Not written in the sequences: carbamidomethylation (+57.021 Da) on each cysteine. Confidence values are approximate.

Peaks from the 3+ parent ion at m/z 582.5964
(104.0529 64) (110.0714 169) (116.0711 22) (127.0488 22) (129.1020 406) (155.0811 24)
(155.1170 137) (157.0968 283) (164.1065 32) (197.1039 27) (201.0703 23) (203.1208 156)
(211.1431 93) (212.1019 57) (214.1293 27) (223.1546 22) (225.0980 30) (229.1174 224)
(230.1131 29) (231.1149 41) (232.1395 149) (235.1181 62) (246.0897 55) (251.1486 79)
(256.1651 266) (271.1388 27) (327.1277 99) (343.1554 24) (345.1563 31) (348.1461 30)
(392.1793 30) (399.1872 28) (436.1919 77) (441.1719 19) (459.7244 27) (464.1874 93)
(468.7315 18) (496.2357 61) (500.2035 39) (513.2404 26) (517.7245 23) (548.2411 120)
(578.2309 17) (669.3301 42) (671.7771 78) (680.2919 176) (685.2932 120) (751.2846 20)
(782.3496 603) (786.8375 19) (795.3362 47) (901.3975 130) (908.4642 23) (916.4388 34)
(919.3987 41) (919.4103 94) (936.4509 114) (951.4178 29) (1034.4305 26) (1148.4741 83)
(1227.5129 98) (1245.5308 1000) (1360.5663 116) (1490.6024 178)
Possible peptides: unidentified
Precursor neutral mass: 1744.767 Da

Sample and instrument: Protein digestion was performed with trypsin. MS instrument: Q Exactive. Processing: isotope clusters collapsed and converted to charge 1; other peaks left as measured.